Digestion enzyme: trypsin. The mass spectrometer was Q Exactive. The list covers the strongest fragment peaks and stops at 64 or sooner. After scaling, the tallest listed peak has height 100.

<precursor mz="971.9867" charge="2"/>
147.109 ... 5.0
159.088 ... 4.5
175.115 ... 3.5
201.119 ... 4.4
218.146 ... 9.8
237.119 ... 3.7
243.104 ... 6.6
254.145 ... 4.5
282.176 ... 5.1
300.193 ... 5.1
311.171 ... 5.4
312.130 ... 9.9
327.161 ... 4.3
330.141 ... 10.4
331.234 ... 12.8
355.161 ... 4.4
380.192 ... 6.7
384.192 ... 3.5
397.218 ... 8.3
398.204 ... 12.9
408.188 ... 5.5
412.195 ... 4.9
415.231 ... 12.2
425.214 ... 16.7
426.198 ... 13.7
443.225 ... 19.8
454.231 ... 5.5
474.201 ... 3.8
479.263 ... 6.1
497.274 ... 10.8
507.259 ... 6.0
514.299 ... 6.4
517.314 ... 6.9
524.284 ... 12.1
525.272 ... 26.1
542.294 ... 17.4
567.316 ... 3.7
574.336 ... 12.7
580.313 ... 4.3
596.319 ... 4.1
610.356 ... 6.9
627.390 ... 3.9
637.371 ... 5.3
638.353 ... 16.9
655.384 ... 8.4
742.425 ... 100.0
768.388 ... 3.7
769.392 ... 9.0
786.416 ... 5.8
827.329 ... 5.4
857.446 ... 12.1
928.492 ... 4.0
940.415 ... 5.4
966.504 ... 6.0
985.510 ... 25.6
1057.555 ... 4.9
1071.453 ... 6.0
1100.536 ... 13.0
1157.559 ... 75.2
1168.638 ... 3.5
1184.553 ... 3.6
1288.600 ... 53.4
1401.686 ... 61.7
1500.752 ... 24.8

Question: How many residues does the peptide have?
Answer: 20 residues in total.

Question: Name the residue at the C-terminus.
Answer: It is lysine (K).

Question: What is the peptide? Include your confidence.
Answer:
  AGNSLVLMGDGADPAGWIAK (0.99)

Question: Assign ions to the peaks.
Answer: 742.425 = y7, 1157.559 = y12, 1401.686 = y14, 1288.600 = y13, 525.272 = b6-NH3, 985.510 = y10, 1500.752 = y15, 443.225 = b5, 542.294 = b6, 638.353 = b7-NH3, 425.214 = b5-H2O, 426.198 = b5-NH3, 1100.536 = y11, 331.234 = y3, 574.336 = y5, 415.231 = a5, 524.284 = b6-H2O, 857.446 = y8, 330.141 = b4, 312.130 = b4-H2O, 769.392 = b8-NH3, 655.384 = b7, 517.314 = y4, 514.299 = a6, 786.416 = b8, 637.371 = b7-H2O, 300.193 = internal SLV, 412.195 = internal PAGW, 355.161 = internal ADPA, 596.319 = internal PAGWIA, 928.492 = y9

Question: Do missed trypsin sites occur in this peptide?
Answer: The peptide contains none.